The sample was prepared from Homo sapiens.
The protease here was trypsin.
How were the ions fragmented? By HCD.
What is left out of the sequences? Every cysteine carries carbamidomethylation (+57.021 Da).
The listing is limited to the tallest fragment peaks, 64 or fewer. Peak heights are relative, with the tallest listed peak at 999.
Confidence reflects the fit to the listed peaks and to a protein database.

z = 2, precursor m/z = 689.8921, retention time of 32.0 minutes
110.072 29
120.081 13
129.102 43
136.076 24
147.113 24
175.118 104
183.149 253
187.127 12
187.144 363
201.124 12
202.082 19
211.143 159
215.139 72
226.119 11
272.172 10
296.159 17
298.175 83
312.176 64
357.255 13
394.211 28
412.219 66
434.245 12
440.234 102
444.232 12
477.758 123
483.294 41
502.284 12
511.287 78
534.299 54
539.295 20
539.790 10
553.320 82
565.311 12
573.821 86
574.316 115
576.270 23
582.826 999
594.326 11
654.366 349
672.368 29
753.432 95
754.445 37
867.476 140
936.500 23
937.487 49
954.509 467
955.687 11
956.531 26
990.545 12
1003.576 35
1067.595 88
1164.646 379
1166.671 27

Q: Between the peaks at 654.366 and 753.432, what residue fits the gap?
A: The gap comes to 99.066. The residue that fits is valine (V), residue mass 99.068.

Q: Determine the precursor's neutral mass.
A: From (m/z − 1.00728) × 2 we get 1377.770 Da.

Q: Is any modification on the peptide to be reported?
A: Modifications to report: none.

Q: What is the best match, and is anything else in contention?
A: TIPLSNVTIQHR
P(correct): 0.99

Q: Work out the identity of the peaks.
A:
imm H 110.07
y1 175.12
internal-IP-28 183.15
a2 187.14
internal-LS 201.12
internal-SN 202.08
internal-IP 211.14
b2 215.14
internal-PLS 298.18
y2 312.18
internal-PLSN 412.22
y7^2 434.25
y3 440.23
y8^2 477.76
internal-PLSNV 511.29
y9^2 534.30
y4 553.32
y10-18^2 573.82
y10-17^2 574.32
y10^2 582.83
b11-17^2 594.33
y5 654.37
y6 753.43
y7 867.48
y8-18 936.50
y8-17 937.49
y8 954.51
y10 1164.65

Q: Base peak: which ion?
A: m/z 582.826 is labelled y10^2, which refers to the last 10 residues (PLSNVTIQHR), charge 2+.

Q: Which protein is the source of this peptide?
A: Zinc finger MYM-type protein 6 (ZMYM6, O95789), residues 875 to 886.

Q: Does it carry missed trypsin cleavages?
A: Count: 0.

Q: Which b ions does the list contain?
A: b2.